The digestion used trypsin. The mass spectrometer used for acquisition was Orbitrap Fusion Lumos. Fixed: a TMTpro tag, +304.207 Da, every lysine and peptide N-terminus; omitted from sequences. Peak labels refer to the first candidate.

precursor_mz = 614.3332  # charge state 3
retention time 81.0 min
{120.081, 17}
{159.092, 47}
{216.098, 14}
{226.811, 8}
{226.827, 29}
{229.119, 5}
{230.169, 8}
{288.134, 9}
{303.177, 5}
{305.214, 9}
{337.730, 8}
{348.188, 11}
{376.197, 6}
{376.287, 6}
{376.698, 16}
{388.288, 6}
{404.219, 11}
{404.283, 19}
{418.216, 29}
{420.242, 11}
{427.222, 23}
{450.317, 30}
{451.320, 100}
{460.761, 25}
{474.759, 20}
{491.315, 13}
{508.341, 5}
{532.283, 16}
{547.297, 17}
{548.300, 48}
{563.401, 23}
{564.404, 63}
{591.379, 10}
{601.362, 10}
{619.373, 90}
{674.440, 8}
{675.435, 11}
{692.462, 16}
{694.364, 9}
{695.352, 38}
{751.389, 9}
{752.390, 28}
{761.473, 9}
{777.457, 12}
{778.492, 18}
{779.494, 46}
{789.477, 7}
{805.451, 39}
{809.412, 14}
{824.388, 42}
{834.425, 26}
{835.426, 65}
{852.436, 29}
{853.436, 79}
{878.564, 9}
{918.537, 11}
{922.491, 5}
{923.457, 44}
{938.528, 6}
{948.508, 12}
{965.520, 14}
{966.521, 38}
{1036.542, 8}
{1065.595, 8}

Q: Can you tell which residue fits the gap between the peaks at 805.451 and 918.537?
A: The match is leucine or isoleucine (L/I): gap 113.086, residue mass 113.084.

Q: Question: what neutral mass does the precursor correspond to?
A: Subtract 1.00728 from the m/z and multiply the result by 3: 1839.978 Da.

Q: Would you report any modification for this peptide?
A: No modification to report.

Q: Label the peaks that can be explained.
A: 303.177 is y_2 +QR; 532.283 is y_4 +TQ; 695.352 is y_5 +Y; 824.388 is y_6 +E; 923.457 is y_7 +V; 1036.542 is y_8 +L; 404.283 is b_1 +V; 491.315 is b_2 +S; 619.373 is b_3 +Q; 805.451 is b_4 +W; 918.537 is b_5 +L; 601.362 is b_3-H2O; 376.287 is a_1; 591.379 is a_3; 777.457 is a_4; 159.092 is W immonium; 305.214 is whole tag

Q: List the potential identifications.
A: VSQWLVEYTQQR, 0.99

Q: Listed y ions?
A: y2, y4, y5, y6, y7 and y8.

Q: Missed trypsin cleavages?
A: No missed cleavages.

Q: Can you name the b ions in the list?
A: b1, b2, b3, b4 and b5.